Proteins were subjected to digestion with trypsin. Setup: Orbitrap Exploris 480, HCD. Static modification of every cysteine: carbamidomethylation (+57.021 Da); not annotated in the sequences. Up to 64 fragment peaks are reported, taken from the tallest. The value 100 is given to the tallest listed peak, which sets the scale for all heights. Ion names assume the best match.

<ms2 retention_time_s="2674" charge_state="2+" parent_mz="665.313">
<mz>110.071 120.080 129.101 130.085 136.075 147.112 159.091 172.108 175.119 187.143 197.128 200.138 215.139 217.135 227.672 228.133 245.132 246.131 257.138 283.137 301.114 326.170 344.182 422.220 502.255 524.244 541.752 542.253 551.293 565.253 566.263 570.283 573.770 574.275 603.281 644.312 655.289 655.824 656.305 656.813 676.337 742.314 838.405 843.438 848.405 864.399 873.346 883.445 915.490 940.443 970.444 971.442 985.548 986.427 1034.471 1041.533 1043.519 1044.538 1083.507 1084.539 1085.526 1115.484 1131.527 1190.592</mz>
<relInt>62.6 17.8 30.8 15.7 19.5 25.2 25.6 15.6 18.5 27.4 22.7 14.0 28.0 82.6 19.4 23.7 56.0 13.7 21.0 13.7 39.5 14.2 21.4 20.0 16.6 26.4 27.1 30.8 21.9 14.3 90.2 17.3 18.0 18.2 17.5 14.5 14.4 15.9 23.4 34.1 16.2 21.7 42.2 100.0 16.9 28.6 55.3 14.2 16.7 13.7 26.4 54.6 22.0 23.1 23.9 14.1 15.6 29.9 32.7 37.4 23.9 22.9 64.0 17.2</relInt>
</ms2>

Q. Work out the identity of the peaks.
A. y1 +R 175.119 | y4 +GYE 524.244 | y5 +M 655.289 | y6 +S 742.314 | y7 +M 873.346 | y8 +I 986.427 | y9 +E 1115.484 | b2 +LT 215.139 | b3 +E 344.182 | b2-18 197.128 | b3-18 326.170 | a2 187.143 | precursor-18(2+) 656.305 | imm. Y 136.075 | precursor-18(2+)+i 656.813

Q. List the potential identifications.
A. LTEIMSMGYER
Confidence: 99%